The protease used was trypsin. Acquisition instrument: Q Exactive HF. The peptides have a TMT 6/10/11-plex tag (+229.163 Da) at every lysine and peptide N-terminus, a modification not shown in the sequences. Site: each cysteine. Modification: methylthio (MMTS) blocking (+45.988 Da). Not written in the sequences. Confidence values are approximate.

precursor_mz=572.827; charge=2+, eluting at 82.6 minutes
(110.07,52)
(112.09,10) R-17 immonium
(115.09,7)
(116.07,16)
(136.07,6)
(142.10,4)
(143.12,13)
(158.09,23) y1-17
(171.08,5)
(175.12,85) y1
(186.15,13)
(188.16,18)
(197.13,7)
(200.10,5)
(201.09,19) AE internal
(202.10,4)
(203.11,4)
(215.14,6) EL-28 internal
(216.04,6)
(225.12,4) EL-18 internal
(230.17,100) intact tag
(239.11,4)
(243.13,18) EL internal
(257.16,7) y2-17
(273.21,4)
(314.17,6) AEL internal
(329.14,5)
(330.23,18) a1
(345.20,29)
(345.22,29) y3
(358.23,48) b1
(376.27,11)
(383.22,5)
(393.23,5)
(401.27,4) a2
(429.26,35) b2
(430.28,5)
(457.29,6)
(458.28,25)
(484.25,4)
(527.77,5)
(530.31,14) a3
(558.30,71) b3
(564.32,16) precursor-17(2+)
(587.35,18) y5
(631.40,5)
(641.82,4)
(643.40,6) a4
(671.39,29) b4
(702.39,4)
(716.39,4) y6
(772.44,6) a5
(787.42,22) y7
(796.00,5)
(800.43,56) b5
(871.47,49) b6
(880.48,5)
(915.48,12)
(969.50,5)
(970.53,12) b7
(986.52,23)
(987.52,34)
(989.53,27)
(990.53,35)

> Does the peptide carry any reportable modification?
No modifications to list.

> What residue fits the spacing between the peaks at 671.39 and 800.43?
The spacing comes out at 129.04. That corresponds to glutamate (E), residue mass 129.04.

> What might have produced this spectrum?
QAELEAVR (0.99)

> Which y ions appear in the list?
y1, y3, y5, y6 and y7.